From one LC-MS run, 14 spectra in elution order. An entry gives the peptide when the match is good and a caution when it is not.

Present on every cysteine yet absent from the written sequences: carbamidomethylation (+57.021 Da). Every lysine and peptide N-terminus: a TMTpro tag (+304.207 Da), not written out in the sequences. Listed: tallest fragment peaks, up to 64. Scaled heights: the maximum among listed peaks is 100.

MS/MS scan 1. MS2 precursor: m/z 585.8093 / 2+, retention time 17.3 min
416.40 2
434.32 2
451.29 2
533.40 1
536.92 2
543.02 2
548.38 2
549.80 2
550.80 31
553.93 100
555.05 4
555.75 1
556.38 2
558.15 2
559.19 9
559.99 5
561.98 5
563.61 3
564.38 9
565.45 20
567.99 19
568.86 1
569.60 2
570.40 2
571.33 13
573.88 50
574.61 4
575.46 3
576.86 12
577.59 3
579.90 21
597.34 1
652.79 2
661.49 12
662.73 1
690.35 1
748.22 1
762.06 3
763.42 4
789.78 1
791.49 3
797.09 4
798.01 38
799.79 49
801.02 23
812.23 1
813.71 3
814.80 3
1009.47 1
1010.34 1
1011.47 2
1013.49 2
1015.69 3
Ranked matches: no peptide assigned

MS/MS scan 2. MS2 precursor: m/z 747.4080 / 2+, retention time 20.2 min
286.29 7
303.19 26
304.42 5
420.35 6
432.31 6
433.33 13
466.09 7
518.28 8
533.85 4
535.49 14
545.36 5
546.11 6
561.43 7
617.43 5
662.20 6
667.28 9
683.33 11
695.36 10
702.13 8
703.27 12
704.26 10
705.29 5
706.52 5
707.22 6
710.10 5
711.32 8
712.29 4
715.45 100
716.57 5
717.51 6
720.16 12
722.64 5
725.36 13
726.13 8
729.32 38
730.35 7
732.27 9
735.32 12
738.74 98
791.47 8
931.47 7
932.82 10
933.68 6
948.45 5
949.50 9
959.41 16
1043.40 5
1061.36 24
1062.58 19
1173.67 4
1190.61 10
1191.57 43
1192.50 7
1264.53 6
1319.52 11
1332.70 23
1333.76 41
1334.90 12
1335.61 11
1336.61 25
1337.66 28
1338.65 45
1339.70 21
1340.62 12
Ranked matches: none found

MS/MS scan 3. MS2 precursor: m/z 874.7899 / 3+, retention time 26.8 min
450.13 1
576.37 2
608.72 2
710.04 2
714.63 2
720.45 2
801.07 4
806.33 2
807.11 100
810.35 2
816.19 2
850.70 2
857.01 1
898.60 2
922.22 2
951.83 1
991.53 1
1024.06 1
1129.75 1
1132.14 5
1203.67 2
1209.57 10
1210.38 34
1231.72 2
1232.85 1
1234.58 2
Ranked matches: unknown

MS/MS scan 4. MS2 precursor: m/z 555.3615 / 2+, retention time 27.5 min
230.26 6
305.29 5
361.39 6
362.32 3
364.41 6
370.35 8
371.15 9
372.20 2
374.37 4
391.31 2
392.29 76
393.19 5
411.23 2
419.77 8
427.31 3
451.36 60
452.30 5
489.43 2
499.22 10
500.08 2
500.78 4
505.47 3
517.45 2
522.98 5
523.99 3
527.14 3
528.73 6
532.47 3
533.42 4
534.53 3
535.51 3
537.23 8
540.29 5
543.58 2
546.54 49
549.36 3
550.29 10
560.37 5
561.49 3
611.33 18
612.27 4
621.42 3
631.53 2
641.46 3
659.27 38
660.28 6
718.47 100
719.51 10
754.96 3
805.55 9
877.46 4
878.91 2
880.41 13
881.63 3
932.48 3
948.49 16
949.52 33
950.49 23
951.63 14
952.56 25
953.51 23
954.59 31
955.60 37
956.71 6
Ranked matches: no peptide assigned

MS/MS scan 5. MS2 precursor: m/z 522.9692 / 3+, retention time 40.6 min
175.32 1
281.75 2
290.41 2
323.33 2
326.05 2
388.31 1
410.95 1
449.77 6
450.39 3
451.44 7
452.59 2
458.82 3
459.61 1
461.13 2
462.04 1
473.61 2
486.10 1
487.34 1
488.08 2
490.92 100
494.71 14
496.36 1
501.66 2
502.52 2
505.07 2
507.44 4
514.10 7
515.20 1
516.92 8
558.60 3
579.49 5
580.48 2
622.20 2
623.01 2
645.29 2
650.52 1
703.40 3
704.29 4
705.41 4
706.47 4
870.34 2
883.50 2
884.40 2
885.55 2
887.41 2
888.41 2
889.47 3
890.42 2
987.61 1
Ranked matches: {"SDGPDNIIK": "very low, 25%"}
Ions assigned:
175.32 1 ?
281.75 2 ?
290.41 2 ?
323.33 2 ?
326.05 2 ?
388.31 1 ?
410.95 1 ?
449.77 6 ?
450.39 3 ?
451.44 7 y1
452.59 2 y1 13C
458.82 3 ?
459.61 1 ?
461.13 2 ?
462.04 1 ?
473.61 2 ?
486.10 1 ?
487.34 1 ?
488.08 2 ?
490.92 100 ?
494.71 14 ?
496.36 1 ?
501.66 2 ?
502.52 2 ?
505.07 2 ?
507.44 4 b2
514.10 7 ?
515.20 1 ?
516.92 8 precursor-H2O³⁺
558.60 3 ?
579.49 5 y8-H2O²⁺
580.48 2 ?
622.20 2 ?
623.01 2 ?
645.29 2 ?
650.52 1 ?
703.40 3 ?
704.29 4 ?
705.41 4 ?
706.47 4 ?
870.34 2 ?
883.50 2 ?
884.40 2 ?
885.55 2 ?
887.41 2 ?
888.41 2 ?
889.47 3 ?
890.42 2 ?
987.61 1 ?

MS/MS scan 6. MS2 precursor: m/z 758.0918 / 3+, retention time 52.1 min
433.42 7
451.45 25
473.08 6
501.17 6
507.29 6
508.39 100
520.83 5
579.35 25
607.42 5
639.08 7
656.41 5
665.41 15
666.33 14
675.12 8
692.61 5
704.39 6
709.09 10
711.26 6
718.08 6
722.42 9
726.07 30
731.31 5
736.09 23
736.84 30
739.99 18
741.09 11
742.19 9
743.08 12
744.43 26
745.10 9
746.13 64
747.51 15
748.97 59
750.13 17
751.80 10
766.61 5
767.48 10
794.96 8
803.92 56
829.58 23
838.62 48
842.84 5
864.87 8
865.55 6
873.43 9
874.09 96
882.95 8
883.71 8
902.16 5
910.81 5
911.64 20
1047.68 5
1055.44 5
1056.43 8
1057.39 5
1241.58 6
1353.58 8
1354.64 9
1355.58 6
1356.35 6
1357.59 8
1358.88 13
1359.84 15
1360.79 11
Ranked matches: {"QPSLVATGSTTSATSAGK": "very high, 98%"}
Modifications: only the fixed ones
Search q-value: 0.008
Protein's organism: Homo sapiens
Ions assigned:
433.42 7 ?
451.45 25 y1
473.08 6 ?
501.17 6 ?
507.29 6 ?
508.39 100 y2
520.83 5 ?
579.35 25 y3
607.42 5 ?
639.08 7 ?
656.41 5 ?
665.41 15 b11-H2O²⁺
666.33 14 ?
675.12 8 ?
692.61 5 ?
704.39 6 ?
709.09 10 b12-H2O²⁺
711.26 6 ?
718.08 6 b12²⁺
722.42 9 y13²⁺
726.07 30 ?
731.31 5 ?
736.09 23 ?
736.84 30 ?
739.99 18 ?
741.09 11 ?
742.19 9 ?
743.08 12 ?
744.43 26 b13-H2O²⁺
745.10 9 ?
746.13 64 ?
747.51 15 ?
748.97 59 ?
750.13 17 ?
751.80 10 ?
766.61 5 ?
767.48 10 y5
794.96 8 b14-H2O²⁺
803.92 56 b14²⁺
829.58 23 b5
838.62 48 y6
842.84 5 ?
864.87 8 ?
865.55 6 ?
873.43 9 ?
874.09 96 b16-H2O²⁺
882.95 8 b16²⁺
883.71 8 ?
902.16 5 ?
910.81 5 ?
911.64 20 b17²⁺ or y17-H2O²⁺
1047.68 5 ?
1055.44 5 ?
1056.43 8 ?
1057.39 5 ?
1241.58 6 ?
1353.58 8 ?
1354.64 9 ?
1355.58 6 ?
1356.35 6 ?
1357.59 8 ?
1358.88 13 ?
1359.84 15 ?
1360.79 11 ?

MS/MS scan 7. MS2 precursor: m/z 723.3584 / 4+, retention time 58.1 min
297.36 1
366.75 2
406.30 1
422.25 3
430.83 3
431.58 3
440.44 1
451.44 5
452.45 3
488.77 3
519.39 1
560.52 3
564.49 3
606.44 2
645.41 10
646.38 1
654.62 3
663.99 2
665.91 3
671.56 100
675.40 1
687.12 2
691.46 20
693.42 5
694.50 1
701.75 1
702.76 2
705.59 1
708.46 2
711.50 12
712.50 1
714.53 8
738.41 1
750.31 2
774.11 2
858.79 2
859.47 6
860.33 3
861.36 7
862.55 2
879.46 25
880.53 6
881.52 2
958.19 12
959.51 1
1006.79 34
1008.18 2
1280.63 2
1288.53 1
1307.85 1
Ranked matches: {"TLSSGEPPGTLTSAMTHDEDLDRR": "high, 90%"}
Modifications: only the fixed ones
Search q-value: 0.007
Protein's organism: Homo sapiens
Ions assigned:
297.36 1 ?
366.75 2 ?
406.30 1 ?
422.25 3 ?
430.83 3 ?
431.58 3 ?
440.44 1 ?
451.44 5 ?
452.45 3 ?
488.77 3 b7²⁺
519.39 1 ?
560.52 3 ?
564.49 3 ?
606.44 2 b3
645.41 10 ?
646.38 1 ?
654.62 3 ?
663.99 2 ?
665.91 3 ?
671.56 100 y18³⁺
675.40 1 ?
687.12 2 ?
691.46 20 ?
693.42 5 b4
694.50 1 b4 13C
701.75 1 ?
702.76 2 ?
705.59 1 ?
708.46 2 ?
711.50 12 ?
712.50 1 ?
714.53 8 ?
738.41 1 ?
750.31 2 ?
774.11 2 ?
858.79 2 ?
859.47 6 ?
860.33 3 ?
861.36 7 b6-H2O
862.55 2 b6-H2O 13C
879.46 25 b6
880.53 6 b6 13C
881.52 2 ?
958.19 12 y17²⁺
959.51 1 ?
1006.79 34 y18²⁺
1008.18 2 ?
1280.63 2 ?
1288.53 1 ?
1307.85 1 ?

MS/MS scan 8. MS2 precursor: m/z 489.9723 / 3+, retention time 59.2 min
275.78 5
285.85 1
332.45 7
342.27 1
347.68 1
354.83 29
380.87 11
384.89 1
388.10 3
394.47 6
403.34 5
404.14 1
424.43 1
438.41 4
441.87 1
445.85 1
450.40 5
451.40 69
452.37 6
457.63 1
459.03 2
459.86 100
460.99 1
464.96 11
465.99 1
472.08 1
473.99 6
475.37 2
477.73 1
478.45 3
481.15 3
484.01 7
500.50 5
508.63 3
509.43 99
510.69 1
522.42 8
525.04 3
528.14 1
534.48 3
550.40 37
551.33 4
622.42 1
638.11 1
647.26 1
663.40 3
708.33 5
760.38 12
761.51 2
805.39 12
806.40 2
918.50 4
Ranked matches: unidentified

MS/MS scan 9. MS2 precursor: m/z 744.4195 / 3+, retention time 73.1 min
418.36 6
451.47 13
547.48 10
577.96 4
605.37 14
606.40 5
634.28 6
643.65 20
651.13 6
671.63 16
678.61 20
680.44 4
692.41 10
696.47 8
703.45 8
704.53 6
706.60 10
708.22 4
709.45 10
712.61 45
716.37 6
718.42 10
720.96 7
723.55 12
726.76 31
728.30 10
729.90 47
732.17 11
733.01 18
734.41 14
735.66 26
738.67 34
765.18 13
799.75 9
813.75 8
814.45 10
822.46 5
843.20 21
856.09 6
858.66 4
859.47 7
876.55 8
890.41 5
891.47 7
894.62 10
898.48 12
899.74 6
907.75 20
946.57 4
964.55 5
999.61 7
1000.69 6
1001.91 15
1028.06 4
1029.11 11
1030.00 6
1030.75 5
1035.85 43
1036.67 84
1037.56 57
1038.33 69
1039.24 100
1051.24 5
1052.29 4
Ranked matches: unassigned

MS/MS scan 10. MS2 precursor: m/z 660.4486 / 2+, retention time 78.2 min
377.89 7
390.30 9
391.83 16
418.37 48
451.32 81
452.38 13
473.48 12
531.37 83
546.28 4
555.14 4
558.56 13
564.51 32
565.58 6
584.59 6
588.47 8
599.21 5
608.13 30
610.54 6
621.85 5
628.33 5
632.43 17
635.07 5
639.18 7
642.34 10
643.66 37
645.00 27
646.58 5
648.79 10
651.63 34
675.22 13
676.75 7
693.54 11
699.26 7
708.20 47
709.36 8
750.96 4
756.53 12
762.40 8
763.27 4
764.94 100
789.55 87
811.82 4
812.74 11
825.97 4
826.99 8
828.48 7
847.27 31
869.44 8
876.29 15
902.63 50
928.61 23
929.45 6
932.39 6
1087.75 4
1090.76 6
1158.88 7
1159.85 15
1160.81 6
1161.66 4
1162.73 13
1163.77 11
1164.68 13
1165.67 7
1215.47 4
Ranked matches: {"LLGAPLK": "very low, 15%", "LIGAPLK": "very low, 15%"}
I/L variants: identical fragment masses.
Ions assigned (first sequence):
377.89 7 ?
390.30 9 a1
391.83 16 ?
418.37 48 b1
451.32 81 y1
452.38 13 y1 13C
473.48 12 ?
531.37 83 b2
546.28 4 ?
555.14 4 ?
558.56 13 ?
564.51 32 y2
565.58 6 y2 13C
584.59 6 ?
588.47 8 b3
599.21 5 ?
608.13 30 ?
610.54 6 ?
621.85 5 ?
628.33 5 ?
632.43 17 ?
635.07 5 ?
639.18 7 ?
642.34 10 ?
643.66 37 ?
645.00 27 ?
646.58 5 ?
648.79 10 ?
651.63 34 precursor-H2O²⁺
675.22 13 ?
676.75 7 ?
693.54 11 ?
699.26 7 ?
708.20 47 ?
709.36 8 ?
750.96 4 ?
756.53 12 b5
762.40 8 ?
763.27 4 ?
764.94 100 ?
789.55 87 y5
811.82 4 ?
812.74 11 ?
825.97 4 ?
826.99 8 ?
828.48 7 ?
847.27 31 ?
869.44 8 ?
876.29 15 ?
902.63 50 y6
928.61 23 ?
929.45 6 ?
932.39 6 ?
1087.75 4 ?
1090.76 6 ?
1158.88 7 ?
1159.85 15 ?
1160.81 6 ?
1161.66 4 ?
1162.73 13 ?
1163.77 11 ?
1164.68 13 ?
1165.67 7 ?
1215.47 4 ?

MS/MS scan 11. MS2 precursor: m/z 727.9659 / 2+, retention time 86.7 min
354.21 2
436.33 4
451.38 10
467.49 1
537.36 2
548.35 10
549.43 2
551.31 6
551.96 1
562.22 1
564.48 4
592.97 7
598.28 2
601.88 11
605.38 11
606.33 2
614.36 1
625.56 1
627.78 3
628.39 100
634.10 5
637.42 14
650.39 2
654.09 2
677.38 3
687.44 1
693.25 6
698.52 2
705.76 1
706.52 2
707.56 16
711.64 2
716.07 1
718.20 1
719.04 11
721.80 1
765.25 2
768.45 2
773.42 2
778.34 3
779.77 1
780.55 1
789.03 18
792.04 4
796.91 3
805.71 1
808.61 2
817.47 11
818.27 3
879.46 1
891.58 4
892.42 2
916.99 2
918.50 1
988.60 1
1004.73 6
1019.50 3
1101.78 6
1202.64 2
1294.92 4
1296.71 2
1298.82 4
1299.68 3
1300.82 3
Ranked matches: {"MTLQLIK": "high, 90%"}
Modifications: only the fixed ones
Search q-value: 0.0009
Protein's organism: Homo sapiens
Ions assigned:
354.21 2 ?
436.33 4 b1
451.38 10 y1
467.49 1 ?
537.36 2 ?
548.35 10 ?
549.43 2 ?
551.31 6 ?
551.96 1 ?
562.22 1 ?
564.48 4 y2
592.97 7 ?
598.28 2 ?
601.88 11 ?
605.38 11 ?
606.33 2 ?
614.36 1 ?
625.56 1 ?
627.78 3 ?
628.39 100 ?
634.10 5 ?
637.42 14 ?
650.39 2 b3
654.09 2 ?
677.38 3 ?
687.44 1 ?
693.25 6 ?
698.52 2 ?
705.76 1 ?
706.52 2 ?
707.56 16 ?
711.64 2 ?
716.07 1 ?
718.20 1 ?
719.04 11 precursor-H2O²⁺
721.80 1 ?
765.25 2 ?
768.45 2 ?
773.42 2 ?
778.34 3 ?
779.77 1 ?
780.55 1 ?
789.03 18 ?
792.04 4 ?
796.91 3 ?
805.71 1 ?
808.61 2 ?
817.47 11 ?
818.27 3 ?
879.46 1 ?
891.58 4 b5
892.42 2 b5 13C
916.99 2 ?
918.50 1 ?
988.60 1 ?
1004.73 6 b6
1019.50 3 ?
1101.78 6 ?
1202.64 2 ?
1294.92 4 ?
1296.71 2 ?
1298.82 4 ?
1299.68 3 ?
1300.82 3 ?

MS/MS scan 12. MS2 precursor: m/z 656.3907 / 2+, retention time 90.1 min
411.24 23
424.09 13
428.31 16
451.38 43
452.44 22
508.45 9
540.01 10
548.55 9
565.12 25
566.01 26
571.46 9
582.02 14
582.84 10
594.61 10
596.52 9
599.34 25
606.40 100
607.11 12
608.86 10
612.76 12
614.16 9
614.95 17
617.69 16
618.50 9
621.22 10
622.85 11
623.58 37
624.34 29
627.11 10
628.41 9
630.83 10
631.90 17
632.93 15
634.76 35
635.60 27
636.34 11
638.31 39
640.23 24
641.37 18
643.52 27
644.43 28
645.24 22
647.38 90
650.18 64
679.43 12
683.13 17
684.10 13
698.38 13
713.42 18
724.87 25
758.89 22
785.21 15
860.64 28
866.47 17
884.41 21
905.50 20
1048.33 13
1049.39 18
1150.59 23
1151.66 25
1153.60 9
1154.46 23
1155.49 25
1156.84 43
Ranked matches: {"FFVSVPGVR": "moderate, 65%"}
Ions assigned:
411.24 23 ?
424.09 13 ?
428.31 16 y4
451.38 43 ?
452.44 22 ?
508.45 9 ?
540.01 10 ?
548.55 9 ?
565.12 25 ?
566.01 26 ?
571.46 9 a2
582.02 14 ?
582.84 10 ?
594.61 10 ?
596.52 9 ?
599.34 25 b2
606.40 100 ?
607.11 12 ?
608.86 10 ?
612.76 12 ?
614.16 9 ?
614.95 17 ?
617.69 16 ?
618.50 9 ?
621.22 10 ?
622.85 11 ?
623.58 37 ?
624.34 29 ?
627.11 10 ?
628.41 9 ?
630.83 10 ?
631.90 17 ?
632.93 15 ?
634.76 35 ?
635.60 27 ?
636.34 11 ?
638.31 39 ?
640.23 24 ?
641.37 18 ?
643.52 27 ?
644.43 28 ?
645.24 22 ?
647.38 90 precursor-H2O²⁺
650.18 64 ?
679.43 12 ?
683.13 17 ?
684.10 13 ?
698.38 13 b3
713.42 18 y7
724.87 25 ?
758.89 22 ?
785.21 15 ?
860.64 28 y8
866.47 17 b5-H2O
884.41 21 b5
905.50 20 ?
1048.33 13 ?
1049.39 18 ?
1150.59 23 ?
1151.66 25 ?
1153.60 9 ?
1154.46 23 ?
1155.49 25 ?
1156.84 43 ?

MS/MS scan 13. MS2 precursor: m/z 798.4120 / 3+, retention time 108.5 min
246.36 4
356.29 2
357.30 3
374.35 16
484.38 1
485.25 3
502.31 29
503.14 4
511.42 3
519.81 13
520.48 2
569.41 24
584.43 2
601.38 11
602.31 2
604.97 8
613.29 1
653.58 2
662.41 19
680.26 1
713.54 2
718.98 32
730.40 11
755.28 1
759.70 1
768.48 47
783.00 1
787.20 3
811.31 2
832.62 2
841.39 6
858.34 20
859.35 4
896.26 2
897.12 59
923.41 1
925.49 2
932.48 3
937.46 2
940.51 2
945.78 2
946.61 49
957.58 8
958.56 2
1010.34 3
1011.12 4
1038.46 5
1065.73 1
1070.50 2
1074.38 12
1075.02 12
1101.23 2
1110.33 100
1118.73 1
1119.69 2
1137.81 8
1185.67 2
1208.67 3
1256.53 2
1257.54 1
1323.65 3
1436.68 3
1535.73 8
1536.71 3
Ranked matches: {"SCQMNLVADLVQEVQQAR": "very high, 99%"}
Modifications: only the fixed ones
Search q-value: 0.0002
Protein's organism: Homo sapiens
Ions assigned:
246.36 4 y2
356.29 2 ?
357.30 3 y3-NH3
374.35 16 y3
484.38 1 ?
485.25 3 y4-NH3
502.31 29 y4
503.14 4 y4 13C
511.42 3 ?
519.81 13 b6²⁺
520.48 2 ?
569.41 24 b7²⁺
584.43 2 ?
601.38 11 y5
602.31 2 y5 13C
604.97 8 b8²⁺
613.29 1 ?
653.58 2 ?
662.41 19 b9²⁺ or b3-H2O
680.26 1 ?
713.54 2 ?
718.98 32 b10²⁺
730.40 11 y6
755.28 1 ?
759.70 1 ?
768.48 47 b11²⁺
783.00 1 ?
787.20 3 ?
811.31 2 ?
832.62 2 ?
841.39 6 y7-NH3
858.34 20 y7
859.35 4 y7 13C
896.26 2 ?
897.12 59 b13²⁺
923.41 1 ?
925.49 2 b5
932.48 3 ?
937.46 2 ?
940.51 2 y8-NH3
945.78 2 ?
946.61 49 b14²⁺
957.58 8 y8
958.56 2 y8 13C
1010.34 3 ?
1011.12 4 ?
1038.46 5 b6
1065.73 1 ?
1070.50 2 ?
1074.38 12 b16²⁺
1075.02 12 ?
1101.23 2 b17-H2O²⁺
1110.33 100 b17²⁺
1118.73 1 ?
1119.69 2 ?
1137.81 8 b7
1185.67 2 y10
1208.67 3 b8
1256.53 2 y11
1257.54 1 y11 13C
1323.65 3 b9
1436.68 3 b10
1535.73 8 b11
1536.71 3 b11 13C

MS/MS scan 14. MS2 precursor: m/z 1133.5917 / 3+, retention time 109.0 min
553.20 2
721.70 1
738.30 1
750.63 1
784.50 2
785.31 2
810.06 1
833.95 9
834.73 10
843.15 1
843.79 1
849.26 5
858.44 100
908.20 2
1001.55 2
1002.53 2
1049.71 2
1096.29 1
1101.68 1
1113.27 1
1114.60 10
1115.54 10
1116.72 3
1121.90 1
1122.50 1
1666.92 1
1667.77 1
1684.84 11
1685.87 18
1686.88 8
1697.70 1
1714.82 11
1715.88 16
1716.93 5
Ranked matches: {"YLSWFLPTEGSVPPPLSSSPGGTSPSPPPR": "low, 60%"}
Ions assigned:
553.20 2 ?
721.70 1 ?
738.30 1 ?
750.63 1 ?
784.50 2 ?
785.31 2 ?
810.06 1 ?
833.95 9 b12-H2O²⁺
834.73 10 ?
843.15 1 ?
843.79 1 ?
849.26 5 ?
858.44 100 ?
908.20 2 ?
1001.55 2 b5
1002.53 2 ?
1049.71 2 ?
1096.29 1 ?
1101.68 1 ?
1113.27 1 ?
1114.60 10 b6
1115.54 10 ?
1116.72 3 ?
1121.90 1 ?
1122.50 1 ?
1666.92 1 ?
1667.77 1 ?
1684.84 11 b12
1685.87 18 ?
1686.88 8 ?
1697.70 1 ?
1714.82 11 y18
1715.88 16 ?
1716.93 5 ?

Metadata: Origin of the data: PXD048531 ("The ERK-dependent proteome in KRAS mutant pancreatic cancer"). The sample derives from Homo sapiens. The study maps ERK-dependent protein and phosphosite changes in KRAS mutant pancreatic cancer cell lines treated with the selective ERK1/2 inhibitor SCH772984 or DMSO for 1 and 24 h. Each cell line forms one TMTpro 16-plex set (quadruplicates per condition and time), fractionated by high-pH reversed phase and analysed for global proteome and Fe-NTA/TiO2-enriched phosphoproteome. Recorded for this sample: material: cultured cells; health: pancreatic ductal adenocarcinoma (KRAS mutant); extract: total peptides (global proteome); multiplexed conditions: SCH772984 1 uM vs vehicle (DMSO), 1 h and 24 h; fraction: 8. Proteins were subjected to digestion with trypsin. Mass spectrometer Orbitrap Fusion Lumos, fragmentation CID. Fragments were measured at unit resolution, so match them within 0.5 m/z.